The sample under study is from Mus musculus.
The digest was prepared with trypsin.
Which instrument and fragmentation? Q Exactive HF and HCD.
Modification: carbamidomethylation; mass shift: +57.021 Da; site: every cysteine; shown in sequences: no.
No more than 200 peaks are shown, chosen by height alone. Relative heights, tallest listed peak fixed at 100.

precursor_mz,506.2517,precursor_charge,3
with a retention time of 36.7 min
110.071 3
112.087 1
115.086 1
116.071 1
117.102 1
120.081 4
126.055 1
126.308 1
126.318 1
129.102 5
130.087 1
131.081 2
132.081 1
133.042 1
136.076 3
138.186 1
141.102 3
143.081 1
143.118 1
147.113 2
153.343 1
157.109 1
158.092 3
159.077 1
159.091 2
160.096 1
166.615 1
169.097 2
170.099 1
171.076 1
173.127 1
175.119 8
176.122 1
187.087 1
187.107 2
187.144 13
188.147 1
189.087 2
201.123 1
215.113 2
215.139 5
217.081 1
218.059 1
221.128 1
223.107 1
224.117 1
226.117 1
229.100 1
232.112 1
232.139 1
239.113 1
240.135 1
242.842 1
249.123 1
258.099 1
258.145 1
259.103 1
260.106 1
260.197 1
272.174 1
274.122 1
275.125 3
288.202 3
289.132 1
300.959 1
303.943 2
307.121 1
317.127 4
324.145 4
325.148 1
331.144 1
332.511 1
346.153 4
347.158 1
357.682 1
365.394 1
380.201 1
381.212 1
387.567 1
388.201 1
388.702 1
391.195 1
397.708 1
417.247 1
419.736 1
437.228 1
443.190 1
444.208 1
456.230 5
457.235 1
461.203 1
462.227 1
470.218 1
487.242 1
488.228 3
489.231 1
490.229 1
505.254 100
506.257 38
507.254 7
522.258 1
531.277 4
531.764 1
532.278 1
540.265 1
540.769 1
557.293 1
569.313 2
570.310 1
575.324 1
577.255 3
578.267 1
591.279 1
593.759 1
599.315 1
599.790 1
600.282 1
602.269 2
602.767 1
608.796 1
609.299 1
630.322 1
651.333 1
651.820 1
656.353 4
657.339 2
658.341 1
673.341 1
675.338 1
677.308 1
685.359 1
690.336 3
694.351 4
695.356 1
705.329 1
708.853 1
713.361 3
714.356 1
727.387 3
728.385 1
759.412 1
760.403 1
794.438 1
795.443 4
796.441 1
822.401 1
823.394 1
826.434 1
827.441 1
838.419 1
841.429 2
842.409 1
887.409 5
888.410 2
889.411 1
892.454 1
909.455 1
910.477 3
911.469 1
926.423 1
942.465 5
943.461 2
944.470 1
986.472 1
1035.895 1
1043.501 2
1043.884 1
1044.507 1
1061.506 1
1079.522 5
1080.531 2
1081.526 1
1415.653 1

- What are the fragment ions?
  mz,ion
175.119,y1 +R
456.230,y4 +GSH
569.313,y5 +L
656.353,y6 +S
727.387,y7 +A
887.409,y8 +C
444.208,y8(2+)
986.472,y9 +V
1043.501,y10 +G
522.258,y10(2+)
602.269,y11(2+) +C
215.139,b2 +TL
630.322,b6
1061.506,b10
157.109,y1-18
158.092,y1-17
593.759,y11-17(2+)
187.144,a2
240.135,int(SLG-18)
258.145,int(SLG)
317.127,int(VCG)
331.144,int(VCA)
110.071,immonium H
112.087,immonium R-17
133.042,immonium C(cam)
176.122,y1+i
188.147,a2+i
457.235,y4+i
602.767,y11(2+)+i
728.385,y7+i
888.410,y8+i
889.411,y8+2i
1044.507,y10+i

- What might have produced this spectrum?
  1) TLVCGVCASLGSHR, probability 0.99

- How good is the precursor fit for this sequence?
  From the calculated m/z, 506.2501, an error of +3.1 ppm follows.

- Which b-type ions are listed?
  b2, b6 and b10.

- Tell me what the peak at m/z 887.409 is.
  At m/z 887.409 the ion is y8, which denotes the last 8 residues (CASLGSHR), charge 1+.

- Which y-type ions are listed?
  y1, y4, y5, y6, y7, y8, y9, y10 and y11.